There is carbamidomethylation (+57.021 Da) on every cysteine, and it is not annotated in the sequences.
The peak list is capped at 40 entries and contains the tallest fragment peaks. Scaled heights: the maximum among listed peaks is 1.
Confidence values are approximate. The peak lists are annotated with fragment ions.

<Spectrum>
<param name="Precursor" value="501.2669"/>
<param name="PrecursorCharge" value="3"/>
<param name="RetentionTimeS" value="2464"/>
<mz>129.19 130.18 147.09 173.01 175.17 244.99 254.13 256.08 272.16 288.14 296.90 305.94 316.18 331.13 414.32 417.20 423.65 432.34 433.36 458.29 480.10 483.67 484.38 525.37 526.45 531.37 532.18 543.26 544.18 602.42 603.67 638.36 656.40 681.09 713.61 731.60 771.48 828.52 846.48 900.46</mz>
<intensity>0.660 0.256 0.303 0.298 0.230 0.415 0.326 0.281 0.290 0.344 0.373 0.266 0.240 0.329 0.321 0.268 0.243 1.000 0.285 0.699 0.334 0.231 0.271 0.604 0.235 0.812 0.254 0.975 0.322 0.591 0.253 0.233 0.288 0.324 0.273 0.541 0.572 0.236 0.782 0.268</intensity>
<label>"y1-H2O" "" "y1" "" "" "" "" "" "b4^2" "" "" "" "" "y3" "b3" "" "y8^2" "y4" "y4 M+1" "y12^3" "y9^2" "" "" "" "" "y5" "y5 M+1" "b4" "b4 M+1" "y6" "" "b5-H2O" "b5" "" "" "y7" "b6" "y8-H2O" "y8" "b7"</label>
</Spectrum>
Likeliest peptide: ERQELDEAVTAIK [very high]
Formula: C63H108N18O24
Precursor error: +0.3 ppm
Explained intensity: 65%
Bond coverage: 10 of 12
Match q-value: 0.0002
Protein match: Peptide chain release factor 2 (prfB, A0AAX3W9U9)
Protein's organism: Methylorubrum extorquens
Residues whose order the peaks leave open: R2-Q3, A11-I12

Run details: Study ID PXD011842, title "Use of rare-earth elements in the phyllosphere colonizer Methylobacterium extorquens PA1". The sample originates from Methylorubrum extorquens PA1. Sample conditions: strain: PA1; material: bacterial cells. Proteins were cut into peptides with trypsin. Which instrument and fragmentation? Orbitrap Fusion and HCD. The fragment scans are low resolution (about ±0.5 m/z).